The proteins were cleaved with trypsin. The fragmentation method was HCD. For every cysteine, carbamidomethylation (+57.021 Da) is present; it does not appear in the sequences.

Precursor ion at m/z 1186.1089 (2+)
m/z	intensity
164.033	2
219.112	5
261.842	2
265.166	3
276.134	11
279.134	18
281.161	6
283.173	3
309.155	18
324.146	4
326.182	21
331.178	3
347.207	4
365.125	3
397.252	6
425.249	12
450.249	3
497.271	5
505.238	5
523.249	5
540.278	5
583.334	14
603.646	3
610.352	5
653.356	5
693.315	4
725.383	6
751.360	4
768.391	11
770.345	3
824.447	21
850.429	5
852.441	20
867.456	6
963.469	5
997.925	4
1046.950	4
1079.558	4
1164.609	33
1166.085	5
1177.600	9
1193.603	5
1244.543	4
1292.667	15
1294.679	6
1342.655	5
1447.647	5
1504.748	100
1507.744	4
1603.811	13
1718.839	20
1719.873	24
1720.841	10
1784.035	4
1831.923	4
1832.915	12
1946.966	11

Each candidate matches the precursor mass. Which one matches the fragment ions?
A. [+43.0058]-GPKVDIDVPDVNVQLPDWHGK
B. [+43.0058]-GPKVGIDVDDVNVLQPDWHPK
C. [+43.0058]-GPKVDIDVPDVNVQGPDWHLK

Candidate C. Looking at matched b and y ions, we get 15 for A, 3 for B and 17 for C.

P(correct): 99%
Annotated peaks: 309.155 is b3-NH3, 324.146 is int(WH), 326.182 is b3, 397.252 is y3, 425.249 is b4, 523.249 is b5-NH3, 540.278 is b5, 583.334 is y4, 653.356 is b6, 751.360 is b7-NH3, 768.391 is b7, 850.429 is b8-NH3, 852.441 is y7, 867.456 is b8, 963.469 is y8-NH3, 1079.558 is b10, 1177.600 is precursor-NH3²⁺, 1193.603 is y10, 1292.667 is b12, 1504.748 is y13, 1603.811 is y14, 1718.839 is y15, 1831.923 is y16, 1946.966 is y17